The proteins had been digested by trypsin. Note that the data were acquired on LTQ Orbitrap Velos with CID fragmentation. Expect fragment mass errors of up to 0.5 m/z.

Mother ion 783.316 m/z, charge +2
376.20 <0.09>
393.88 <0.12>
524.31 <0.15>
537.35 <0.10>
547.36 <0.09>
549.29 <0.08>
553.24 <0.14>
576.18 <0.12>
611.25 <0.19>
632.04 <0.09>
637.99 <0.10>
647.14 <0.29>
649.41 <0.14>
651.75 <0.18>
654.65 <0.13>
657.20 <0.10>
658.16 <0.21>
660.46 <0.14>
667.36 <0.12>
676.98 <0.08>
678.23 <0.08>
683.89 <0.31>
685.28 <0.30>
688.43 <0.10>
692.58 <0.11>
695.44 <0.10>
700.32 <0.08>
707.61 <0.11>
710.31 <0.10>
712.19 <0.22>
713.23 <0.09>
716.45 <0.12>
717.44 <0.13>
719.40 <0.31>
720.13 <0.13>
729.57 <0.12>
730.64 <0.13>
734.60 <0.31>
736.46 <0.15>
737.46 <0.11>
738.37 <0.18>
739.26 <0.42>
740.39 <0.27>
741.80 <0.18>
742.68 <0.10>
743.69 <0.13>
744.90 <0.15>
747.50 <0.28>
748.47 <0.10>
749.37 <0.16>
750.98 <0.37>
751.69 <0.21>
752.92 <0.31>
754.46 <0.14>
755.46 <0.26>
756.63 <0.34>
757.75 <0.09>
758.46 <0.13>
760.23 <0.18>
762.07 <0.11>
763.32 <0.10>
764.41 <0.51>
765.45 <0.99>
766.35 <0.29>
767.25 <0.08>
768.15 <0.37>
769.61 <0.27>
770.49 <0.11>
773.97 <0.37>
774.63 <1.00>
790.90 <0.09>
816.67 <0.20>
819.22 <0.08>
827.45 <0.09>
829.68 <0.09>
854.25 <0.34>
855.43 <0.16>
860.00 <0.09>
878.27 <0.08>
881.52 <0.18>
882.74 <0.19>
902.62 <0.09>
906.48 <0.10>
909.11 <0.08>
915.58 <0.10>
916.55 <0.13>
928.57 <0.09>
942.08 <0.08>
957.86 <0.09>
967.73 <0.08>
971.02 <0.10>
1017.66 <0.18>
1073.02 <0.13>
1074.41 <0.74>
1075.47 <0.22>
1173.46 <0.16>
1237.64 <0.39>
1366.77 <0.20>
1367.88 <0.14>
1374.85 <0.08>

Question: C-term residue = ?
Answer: Arginine, written R.

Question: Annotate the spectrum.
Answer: 524.31 -> y4+ | 549.29 -> b5+ | 611.25 -> y5+ | 683.89 -> y11++ | 712.19 -> b6+ | 713.23 -> b6+ iso1 | 739.26 -> y6+ | 774.63 -> precursor-H2O++ | 854.25 -> y7+ | 855.43 -> y7+ iso1 | 1074.41 -> y9+ | 1075.47 -> y9+ iso1 | 1173.46 -> b10+ | 1237.64 -> y10+

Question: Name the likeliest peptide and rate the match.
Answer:
#1 AQEYGYDQSMM(+15.99)AR | 90%
#2 AQEYGYDQSM(+15.99)MAR | 10%
The doubt is over which residue is modified.